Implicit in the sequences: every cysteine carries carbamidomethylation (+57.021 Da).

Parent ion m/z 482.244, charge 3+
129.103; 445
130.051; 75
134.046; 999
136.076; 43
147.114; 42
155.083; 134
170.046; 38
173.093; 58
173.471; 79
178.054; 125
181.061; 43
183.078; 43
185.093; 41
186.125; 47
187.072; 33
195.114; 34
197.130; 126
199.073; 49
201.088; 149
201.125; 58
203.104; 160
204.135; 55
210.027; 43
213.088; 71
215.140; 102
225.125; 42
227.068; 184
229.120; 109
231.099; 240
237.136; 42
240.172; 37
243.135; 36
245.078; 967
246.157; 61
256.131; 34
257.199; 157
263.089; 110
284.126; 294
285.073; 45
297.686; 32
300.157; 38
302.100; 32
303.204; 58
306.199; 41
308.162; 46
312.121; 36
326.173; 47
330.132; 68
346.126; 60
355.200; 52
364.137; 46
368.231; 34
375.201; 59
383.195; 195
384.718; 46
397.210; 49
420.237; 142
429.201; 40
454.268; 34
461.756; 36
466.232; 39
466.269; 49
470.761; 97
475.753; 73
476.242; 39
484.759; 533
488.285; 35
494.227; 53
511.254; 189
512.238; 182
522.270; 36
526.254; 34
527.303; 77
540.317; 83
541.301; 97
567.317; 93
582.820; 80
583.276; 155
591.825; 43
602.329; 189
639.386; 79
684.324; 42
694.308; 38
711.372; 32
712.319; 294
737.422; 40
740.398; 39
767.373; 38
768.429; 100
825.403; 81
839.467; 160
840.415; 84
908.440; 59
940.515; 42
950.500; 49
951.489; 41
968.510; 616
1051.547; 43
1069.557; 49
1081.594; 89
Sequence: KKPGEVEAEITED (prob. 0.99)
Formula: C61H101N15O25 | Monoisotopic mass: 1443.7093 Da | Share of listed intensity explained: 69% | Cleavages seen: 9 of 12
Explained peaks: b2++ 129.103 | y1 134.046 | internal PG 155.083 | internal EA-CO 173.093 | internal EA-H2O 183.078 | internal GE 187.072 | internal IT-H2O 197.130 | internal EA 201.088 | internal EV-CO 201.125 | internal TE-CO 203.104 | internal TE-H2O 213.088 | internal IT 215.140 | internal EI-H2O 225.125 | internal EV 229.120 | internal TE 231.099 | b2-NH3 240.172 | internal EI 243.135 | y2-H2O 245.078 | b2 257.199 | y2 263.089 | internal PGE 284.126 | internal VEA 300.157 | internal EAE-H2O 312.121 | internal EAE 330.132 | y3-H2O 346.126 | y3 364.137 | internal PGEV 383.195 | b7++ 384.718 | b8++ 420.237 | internal EVEA 429.201 | b9-H2O++ 475.753 | precursor-H2O+++ 476.242 | b9++ 484.759 | internal PGEVE 512.238 | b5 540.317 | b10++ 541.301 | b11-H2O++ 582.820 | internal PGEVEA 583.276 | b11++ 591.825 | b6 639.386 | b7 768.429 | b8 839.467 | a9 940.515 | b9-H2O 950.500 | b9-NH3 951.489 | b9 968.510 | b10 1081.594

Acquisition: The sample was prepared from Candidatus Kuenenia stuttgartensis. Sample conditions: run type: fraction series; strain: CSTR1; material: cell extract; extract: size exclusion fraction F18 (0.5 mL); fraction: F18. The enzyme used for digestion was trypsin. Fragment spectra were generated by HCD and measured on Orbitrap Fusion.